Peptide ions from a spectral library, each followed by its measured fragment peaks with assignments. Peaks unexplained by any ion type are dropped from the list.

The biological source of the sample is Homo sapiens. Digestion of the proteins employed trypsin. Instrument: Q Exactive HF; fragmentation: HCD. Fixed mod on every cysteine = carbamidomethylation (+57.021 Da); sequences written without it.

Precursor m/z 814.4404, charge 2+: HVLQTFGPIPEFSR
120.082	5	F immonium
175.120	15	y1
209.141	100	a2
237.136	100	b2
262.151	4	y2
332.210	42	b3-H2O
350.221	17	b3
409.220	10	y3
478.279	14	b4
561.314	8	b5-H2O
579.322	7	b5
618.293	7	y5-NH3
635.318	27	y5
708.383	6	b6-H2O
726.395	7	b6
783.420	6	b7
805.435	7	precursor-H2O 2+
805.923	7	precursor-NH3 2+
845.456	20	y7
885.444	4	y8-NH3
902.477	38	y8
993.548	8	b9
1049.546	29	y9
1150.600	35	y10
1261.639	9	y11-NH3
1278.652	33	y11
1373.713	4	y12-H2O
1374.717	5	y12-NH3
1391.724	95	y12
1490.789	12	y13
Confidence: 0.99